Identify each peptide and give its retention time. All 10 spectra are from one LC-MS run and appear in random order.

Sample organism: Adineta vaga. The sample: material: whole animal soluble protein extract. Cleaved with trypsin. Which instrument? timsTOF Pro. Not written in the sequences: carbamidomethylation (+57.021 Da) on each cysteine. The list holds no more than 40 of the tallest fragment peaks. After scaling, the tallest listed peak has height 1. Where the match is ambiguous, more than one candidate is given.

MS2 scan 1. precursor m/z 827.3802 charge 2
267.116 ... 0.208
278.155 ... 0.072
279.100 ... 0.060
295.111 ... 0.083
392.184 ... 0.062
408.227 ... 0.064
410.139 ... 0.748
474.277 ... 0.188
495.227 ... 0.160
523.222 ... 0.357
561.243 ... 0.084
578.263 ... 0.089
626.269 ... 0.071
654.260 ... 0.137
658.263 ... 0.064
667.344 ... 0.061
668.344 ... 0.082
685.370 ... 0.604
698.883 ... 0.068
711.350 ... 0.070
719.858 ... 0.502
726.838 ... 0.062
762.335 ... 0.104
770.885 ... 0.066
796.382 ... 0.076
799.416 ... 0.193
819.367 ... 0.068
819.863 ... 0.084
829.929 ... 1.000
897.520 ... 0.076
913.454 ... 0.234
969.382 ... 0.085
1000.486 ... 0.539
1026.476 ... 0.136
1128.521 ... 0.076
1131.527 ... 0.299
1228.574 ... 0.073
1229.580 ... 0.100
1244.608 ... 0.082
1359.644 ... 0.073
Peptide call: MYDLMSNNPNPVMK [near certain]
Explained peaks: 278.155 (y2); 474.277 (y4); 685.370 (y6); 799.416 (y7); 913.454 (y8); 1000.486 (y9); 1131.527 (y10); 1244.608 (y11); 1359.644 (y12); 295.111 (b2); 410.139 (b3); 523.222 (b4); 654.260 (b5); 969.382 (b8); 668.344 (y6-NH3); 267.116 (a2); 495.227 (a4); 626.269 (a5); 279.100 (int(YD)); 392.184 (int(YDL)); 408.227 (int(PNPV))
Recorded at 55.8 min

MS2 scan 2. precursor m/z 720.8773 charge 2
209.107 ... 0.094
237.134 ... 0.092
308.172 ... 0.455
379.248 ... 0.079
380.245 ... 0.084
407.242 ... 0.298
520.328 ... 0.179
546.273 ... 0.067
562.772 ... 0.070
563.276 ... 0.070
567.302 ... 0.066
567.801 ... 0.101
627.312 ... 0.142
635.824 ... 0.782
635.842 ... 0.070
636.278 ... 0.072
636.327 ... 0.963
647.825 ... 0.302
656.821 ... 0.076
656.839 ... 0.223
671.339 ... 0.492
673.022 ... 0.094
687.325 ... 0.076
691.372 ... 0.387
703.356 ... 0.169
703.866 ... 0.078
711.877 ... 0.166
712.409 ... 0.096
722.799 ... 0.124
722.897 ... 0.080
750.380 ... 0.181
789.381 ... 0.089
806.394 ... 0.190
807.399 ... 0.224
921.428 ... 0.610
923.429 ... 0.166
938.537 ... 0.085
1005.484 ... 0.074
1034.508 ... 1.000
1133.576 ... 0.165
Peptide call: VAHVLDDTETGRK [near certain]
Explained peaks: 691.372 (y6); 806.394 (y7); 921.428 (y8); 1034.508 (y9); 1133.576 (y10); 567.302 (y10(2+)); 635.824 (y11(2+)); 671.339 (y12(2+)); 308.172 (b3); 407.242 (b4); 520.328 (b5); 750.380 (b7); 647.825 (b12(2+)); 789.381 (y7-NH3); 627.312 (y11-NH3(2+)); 379.248 (a4); 711.877 (precursor-H2O(2+)); 237.134 (int(HV)); 636.327 (y11(2+) 13C)
Recorded at 10.6 min

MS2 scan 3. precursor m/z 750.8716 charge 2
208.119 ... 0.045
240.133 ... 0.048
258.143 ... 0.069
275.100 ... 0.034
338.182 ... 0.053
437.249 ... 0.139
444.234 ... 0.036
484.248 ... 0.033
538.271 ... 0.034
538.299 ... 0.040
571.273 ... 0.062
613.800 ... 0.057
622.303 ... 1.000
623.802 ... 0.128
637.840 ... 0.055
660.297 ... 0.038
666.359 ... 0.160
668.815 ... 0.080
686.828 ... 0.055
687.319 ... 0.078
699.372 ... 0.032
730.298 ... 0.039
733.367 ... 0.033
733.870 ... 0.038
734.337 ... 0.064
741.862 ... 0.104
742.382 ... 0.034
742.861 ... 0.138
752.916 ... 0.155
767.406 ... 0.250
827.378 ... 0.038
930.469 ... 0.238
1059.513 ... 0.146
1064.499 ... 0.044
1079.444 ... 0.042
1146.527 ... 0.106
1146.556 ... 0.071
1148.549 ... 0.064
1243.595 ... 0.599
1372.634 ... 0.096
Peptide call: KEPSEYTQTVYR [near certain]
Explained peaks: 338.182 (y2); 437.249 (y3); 538.299 (y4); 666.359 (y5); 767.406 (y6); 930.469 (y7); 1059.513 (y8); 1146.556 (y9); 1243.595 (y10); 622.303 (y10(2+)); 1372.634 (y11); 686.828 (y11(2+)); 258.143 (b2); 571.273 (b5); 734.337 (b6); 1064.499 (b9); 240.133 (b2-H2O); 1146.527 (b10-NH3); 741.862 (precursor-H2O(2+))
Recorded at 21.4 min

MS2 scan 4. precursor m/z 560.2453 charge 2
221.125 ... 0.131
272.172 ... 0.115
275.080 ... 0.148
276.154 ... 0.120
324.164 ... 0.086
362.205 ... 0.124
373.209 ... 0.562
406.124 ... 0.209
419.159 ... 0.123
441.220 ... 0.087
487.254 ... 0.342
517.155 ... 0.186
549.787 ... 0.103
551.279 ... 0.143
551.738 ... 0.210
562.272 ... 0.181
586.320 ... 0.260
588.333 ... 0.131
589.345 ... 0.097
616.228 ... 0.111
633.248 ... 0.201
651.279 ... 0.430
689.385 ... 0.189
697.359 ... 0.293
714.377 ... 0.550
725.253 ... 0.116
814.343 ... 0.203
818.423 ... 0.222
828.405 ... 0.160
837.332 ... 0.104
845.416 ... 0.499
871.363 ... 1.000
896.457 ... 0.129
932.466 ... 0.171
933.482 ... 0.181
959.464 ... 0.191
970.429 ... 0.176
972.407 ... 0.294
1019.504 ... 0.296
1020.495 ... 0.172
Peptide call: CNMQVNPEK [very likely]
Explained peaks: 276.154 (y2); 373.209 (y3); 487.254 (y4); 586.320 (y5); 714.377 (y6); 845.416 (y7); 959.464 (y8); 275.080 (b2); 406.124 (b3); 633.248 (b5); 697.359 (y6-NH3); 828.405 (y7-NH3); 517.155 (b4-NH3); 616.228 (b5-NH3); 551.738 (precursor-NH3(2+))
Recorded at 12.0 min

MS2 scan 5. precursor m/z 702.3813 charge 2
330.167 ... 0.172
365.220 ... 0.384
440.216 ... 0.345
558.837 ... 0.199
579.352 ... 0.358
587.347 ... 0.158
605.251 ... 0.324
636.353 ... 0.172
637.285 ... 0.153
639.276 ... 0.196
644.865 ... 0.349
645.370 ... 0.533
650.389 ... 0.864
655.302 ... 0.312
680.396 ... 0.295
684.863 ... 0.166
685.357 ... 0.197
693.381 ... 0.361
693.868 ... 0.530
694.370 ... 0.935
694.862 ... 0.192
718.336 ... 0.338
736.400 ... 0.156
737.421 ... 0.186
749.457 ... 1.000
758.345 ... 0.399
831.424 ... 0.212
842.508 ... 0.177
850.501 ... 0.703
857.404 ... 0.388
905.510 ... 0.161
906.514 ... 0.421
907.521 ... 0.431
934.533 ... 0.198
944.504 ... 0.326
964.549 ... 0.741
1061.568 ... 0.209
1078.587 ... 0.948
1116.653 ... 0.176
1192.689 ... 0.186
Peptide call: DPINNTVATLFAK [near certain]
Explained peaks: 365.220 (y3); 579.352 (y5); 650.389 (y6); 749.457 (y7); 850.501 (y8); 964.549 (y9); 1078.587 (y10); 644.865 (y12(2+)); 440.216 (b4); 655.302 (b6); 1061.568 (y10-NH3); 587.347 (y11-H2O(2+)); 636.353 (y12-NH3(2+)); 637.285 (b6-H2O); 693.381 (precursor-H2O(2+)); 693.868 (precursor-NH3(2+)); 645.370 (y12(2+) 13C)
Likely co-fragmented peptide: SLEMLILDEADR, 2+, precursor 702.86. Ions: 330.167 (b3); 605.251 (y5); 718.336 (y6); 831.424 (y7); 944.504 (y8)
Recorded at 75.4 min

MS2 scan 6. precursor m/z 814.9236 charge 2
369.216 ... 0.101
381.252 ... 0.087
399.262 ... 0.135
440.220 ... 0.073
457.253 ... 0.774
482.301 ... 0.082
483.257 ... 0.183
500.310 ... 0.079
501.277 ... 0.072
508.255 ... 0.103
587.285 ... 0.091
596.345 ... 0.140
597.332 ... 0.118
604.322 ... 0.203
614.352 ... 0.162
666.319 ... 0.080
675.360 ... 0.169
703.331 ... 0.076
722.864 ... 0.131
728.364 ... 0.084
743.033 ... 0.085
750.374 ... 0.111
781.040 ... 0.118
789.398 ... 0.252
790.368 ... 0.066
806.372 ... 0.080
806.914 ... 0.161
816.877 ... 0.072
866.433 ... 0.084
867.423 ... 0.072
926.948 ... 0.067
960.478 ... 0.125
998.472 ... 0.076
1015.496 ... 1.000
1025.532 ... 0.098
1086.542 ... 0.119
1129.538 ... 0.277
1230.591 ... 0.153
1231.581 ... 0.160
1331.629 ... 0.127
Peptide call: IAITTNPENAFPGQR [near certain]
Explained peaks: 457.253 (y4); 604.322 (y5); 675.360 (y6); 789.398 (y7); 1015.496 (y9); 508.255 (y9(2+)); 1129.538 (y10); 1230.591 (y11); 1331.629 (y12); 666.319 (y12(2+)); 722.864 (y13(2+)); 399.262 (b4); 500.310 (b5); 614.352 (b6); 1025.532 (b10); 440.220 (y4-NH3); 587.285 (y5-NH3); 998.472 (y9-NH3); 381.252 (b4-H2O); 482.301 (b5-H2O); 596.345 (b6-H2O); 597.332 (b6-NH3)
Recorded at 50.9 min

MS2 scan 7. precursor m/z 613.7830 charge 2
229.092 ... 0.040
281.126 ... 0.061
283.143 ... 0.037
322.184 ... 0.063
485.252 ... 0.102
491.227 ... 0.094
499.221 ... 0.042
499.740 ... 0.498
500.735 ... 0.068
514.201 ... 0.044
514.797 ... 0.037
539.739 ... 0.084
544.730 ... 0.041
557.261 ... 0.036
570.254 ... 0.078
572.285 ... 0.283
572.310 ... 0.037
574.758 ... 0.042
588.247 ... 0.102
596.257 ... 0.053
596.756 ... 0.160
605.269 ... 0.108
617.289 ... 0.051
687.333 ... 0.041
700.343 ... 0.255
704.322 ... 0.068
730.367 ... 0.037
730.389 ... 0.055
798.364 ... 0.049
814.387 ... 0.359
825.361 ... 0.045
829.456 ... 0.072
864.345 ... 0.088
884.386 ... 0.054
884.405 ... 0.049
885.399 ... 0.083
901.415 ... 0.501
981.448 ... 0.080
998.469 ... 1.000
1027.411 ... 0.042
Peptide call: NNPSNQSYFR [near certain]
Explained peaks: 322.184 (y2); 485.252 (y3); 572.285 (y4); 700.343 (y5); 814.387 (y6); 901.415 (y7); 998.469 (y8); 499.740 (y8(2+)); 229.092 (b2); 884.386 (y7-NH3); 981.448 (y8-NH3); 491.227 (y8-NH3(2+)); 605.269 (precursor-NH3(2+))
Recorded at 17.4 min

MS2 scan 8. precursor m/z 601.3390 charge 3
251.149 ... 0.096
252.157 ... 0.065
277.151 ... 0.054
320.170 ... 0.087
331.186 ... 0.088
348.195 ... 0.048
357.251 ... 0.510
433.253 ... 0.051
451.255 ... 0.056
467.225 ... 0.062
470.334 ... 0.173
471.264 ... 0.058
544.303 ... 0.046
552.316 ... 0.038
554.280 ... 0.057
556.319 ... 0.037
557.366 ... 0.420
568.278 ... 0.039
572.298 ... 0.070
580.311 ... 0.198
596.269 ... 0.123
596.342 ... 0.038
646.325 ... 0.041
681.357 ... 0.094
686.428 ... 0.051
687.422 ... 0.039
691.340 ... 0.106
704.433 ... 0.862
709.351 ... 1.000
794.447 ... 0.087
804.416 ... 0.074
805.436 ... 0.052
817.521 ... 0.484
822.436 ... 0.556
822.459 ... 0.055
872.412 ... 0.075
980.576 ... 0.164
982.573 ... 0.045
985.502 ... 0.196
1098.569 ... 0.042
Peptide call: IHSLEEIYLFSLPIK [near certain]
Explained peaks: 357.251 (y3); 470.334 (y4); 557.366 (y5); 704.433 (y6); 817.521 (y7); 980.576 (y8); 251.149 (b2); 580.311 (b5); 709.351 (b6); 822.436 (b7); 985.502 (b8); 1098.569 (b9); 686.428 (y6-H2O); 320.170 (b3-H2O); 433.253 (b4-H2O); 691.340 (b6-H2O); 804.416 (b7-H2O); 552.316 (a5); 681.357 (a6); 794.447 (a7); 348.195 (int(LFS)); 467.225 (int(HSLE))
Recorded at 85.9 min

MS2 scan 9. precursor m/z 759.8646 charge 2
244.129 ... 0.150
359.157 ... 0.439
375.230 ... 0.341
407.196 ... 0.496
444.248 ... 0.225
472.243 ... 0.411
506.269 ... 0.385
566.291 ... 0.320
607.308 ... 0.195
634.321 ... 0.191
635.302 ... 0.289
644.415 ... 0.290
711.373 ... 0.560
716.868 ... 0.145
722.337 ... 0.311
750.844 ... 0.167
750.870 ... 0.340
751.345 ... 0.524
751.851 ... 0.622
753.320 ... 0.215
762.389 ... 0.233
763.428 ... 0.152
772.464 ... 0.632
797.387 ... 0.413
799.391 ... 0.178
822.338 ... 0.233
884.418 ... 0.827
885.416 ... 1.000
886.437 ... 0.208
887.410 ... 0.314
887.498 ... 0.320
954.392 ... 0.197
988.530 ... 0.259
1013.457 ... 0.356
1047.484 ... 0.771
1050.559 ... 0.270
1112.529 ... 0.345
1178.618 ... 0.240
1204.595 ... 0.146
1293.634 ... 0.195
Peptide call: KDDLYSYQVMEK [near certain]
Explained peaks: 407.196 (y3); 506.269 (y4); 634.321 (y5); 797.387 (y6); 884.418 (y7); 1047.484 (y8); 244.129 (b2); 359.157 (b3); 472.243 (b4); 635.302 (b5); 722.337 (b6); 1013.457 (b8); 1112.529 (b9); 444.248 (a4); 607.308 (a5); 751.345 (precursor-NH3(2+)); 751.851 (precursor-NH3(2+) 13C)
Recorded at 37.4 min

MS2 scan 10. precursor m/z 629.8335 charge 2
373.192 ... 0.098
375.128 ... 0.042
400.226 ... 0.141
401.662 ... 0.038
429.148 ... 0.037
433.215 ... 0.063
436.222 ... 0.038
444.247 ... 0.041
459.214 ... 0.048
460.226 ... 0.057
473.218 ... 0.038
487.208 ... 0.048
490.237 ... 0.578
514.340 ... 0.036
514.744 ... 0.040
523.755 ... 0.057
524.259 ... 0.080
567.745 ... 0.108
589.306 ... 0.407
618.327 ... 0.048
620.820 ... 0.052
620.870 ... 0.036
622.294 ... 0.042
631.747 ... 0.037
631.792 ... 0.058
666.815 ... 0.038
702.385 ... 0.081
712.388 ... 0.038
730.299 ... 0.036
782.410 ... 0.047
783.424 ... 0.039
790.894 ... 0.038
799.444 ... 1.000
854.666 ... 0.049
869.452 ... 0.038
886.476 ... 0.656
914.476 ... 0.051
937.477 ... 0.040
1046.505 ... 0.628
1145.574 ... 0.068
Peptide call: IVCSPLVGGSNR [near certain]
Explained peaks: 433.215 (y4); 490.237 (y5); 589.306 (y6); 702.385 (y7); 799.444 (y8); 400.226 (y8(2+)); 886.476 (y9); 1046.505 (y10); 523.755 (y10(2+)); 1145.574 (y11); 373.192 (b3); 460.226 (b4); 782.410 (y8-NH3); 869.452 (y9-NH3); 620.820 (precursor-H2O(2+))
Recorded at 30.6 min